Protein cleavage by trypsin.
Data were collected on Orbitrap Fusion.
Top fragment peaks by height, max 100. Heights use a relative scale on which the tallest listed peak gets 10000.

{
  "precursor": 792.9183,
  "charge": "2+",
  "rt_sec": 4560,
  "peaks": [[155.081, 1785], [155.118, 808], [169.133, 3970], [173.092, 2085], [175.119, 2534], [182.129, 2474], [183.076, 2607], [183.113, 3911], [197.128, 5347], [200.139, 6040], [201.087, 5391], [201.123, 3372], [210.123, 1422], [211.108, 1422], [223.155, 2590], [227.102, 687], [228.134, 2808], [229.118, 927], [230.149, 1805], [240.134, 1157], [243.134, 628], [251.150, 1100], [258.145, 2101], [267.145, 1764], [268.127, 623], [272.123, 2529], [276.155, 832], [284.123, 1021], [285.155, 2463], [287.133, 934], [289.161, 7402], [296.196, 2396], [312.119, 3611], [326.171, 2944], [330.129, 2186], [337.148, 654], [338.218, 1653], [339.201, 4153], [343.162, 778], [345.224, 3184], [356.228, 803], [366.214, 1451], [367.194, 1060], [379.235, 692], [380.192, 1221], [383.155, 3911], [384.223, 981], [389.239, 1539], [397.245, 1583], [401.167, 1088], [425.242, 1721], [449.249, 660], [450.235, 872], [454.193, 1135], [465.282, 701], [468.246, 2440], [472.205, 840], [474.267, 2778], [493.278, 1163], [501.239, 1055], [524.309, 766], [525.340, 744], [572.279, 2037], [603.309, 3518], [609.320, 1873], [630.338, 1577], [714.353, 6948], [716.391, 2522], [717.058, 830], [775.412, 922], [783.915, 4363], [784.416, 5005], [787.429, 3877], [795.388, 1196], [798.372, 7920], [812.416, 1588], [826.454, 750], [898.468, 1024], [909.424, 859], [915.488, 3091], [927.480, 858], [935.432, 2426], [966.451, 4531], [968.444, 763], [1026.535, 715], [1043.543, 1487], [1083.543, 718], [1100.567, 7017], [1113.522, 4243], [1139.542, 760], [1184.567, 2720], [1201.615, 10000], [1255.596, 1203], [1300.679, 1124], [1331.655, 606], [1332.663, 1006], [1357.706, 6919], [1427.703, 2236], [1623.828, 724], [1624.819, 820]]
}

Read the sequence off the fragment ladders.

Precursor at m/z 792.9183 and 2+, hence neutral mass 1583.822 Da.

y ladder, starting at 19.018 for water plus a proton, read from the C-terminus:
y1 175.119: +156.101 = R
y3 345.224: +170.105 = maybe A + V, or G + L/I; order not shown
y4 474.267: +129.043 = E
y5 603.309: +129.042 = E
y6 716.391: +113.082 = L/I
y7 787.429: +71.038 = A
y8 915.488: +128.059 = Q
y9 1043.543: +128.055 = Q
y10 1100.567: +57.024 = G
y11 1201.615: +101.048 = T
y12 1300.679: +99.064 = V
y13 1357.706: +57.027 = G
From the last y ion up to MH+: 227.12 = maybe A + R, or L/I + N, or Q + V; order not shown

Series: b; read from: N-terminus; start: a proton (1.007):
b2 228.134: +227.127 = maybe A + R, or L/I + N, or Q + V; order not shown
b3 285.155: +57.021 = G
b4 384.223: +99.068 = V

The steps fix [227.127]GVTGQQALEE[170.105]R, where a mass stands for residues that they leave open. Read L as L or I.

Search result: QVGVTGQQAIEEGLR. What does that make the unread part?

Gap 227.127 -> QV (227.127)
Gap 170.105 -> GL (170.106)
Its calculated mass is 1583.827 Da, and the precursor gives 1583.822.

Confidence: 99%
Peak annotations:
m/z 175.119: y(1)+ +R
m/z 345.224: y(3)+ +GL
m/z 474.267: y(4)+ +E
m/z 603.309: y(5)+ +E
m/z 716.391: y(6)+ +I
m/z 787.429: y(7)+ +A
m/z 915.488: y(8)+ +Q
m/z 1043.543: y(9)+ +Q
m/z 1100.567: y(10)+ +G
m/z 1201.615: y(11)+ +T
m/z 1300.679: y(12)+ +V
m/z 1357.706: y(13)+ +G
m/z 228.134: b(2)+ +QV
m/z 285.155: b(3)+ +G
m/z 384.223: b(4)+ +V
m/z 898.468: y(8)-NH3+
m/z 1083.543: y(10)-NH3+
m/z 210.123: b(2)-H2O+
m/z 211.108: b(2)-NH3+
m/z 267.145: b(3)-H2O+
m/z 268.127: b(3)-NH3+
m/z 366.214: b(4)-H2O+
m/z 367.194: b(4)-NH3+
m/z 468.246: b(5)-NH3+
m/z 200.139: a(2)+
m/z 356.228: a(4)+
m/z 783.915: parent-H2O++
m/z 240.134: int(GVT-H2O)
m/z 258.145: int(GVT)
m/z 287.133: int(TGQ)
m/z 784.416: parent-H2O++ isotope
Probable co-eluting peptide: EAEAAFGNGEGYLEK, 2+, precursor 792.86. Ions: b(2)+ 201.087, y(2)+ 276.155, b(3)+ 330.129, y(3)+ 389.239, b(4)+ 401.167, b(5)+ 472.205, y(5)+ 609.320, y(7)+ 795.388, y(8)+ 909.424, y(9)+ 966.451, y(10)+ 1113.522, y(12)+ 1255.596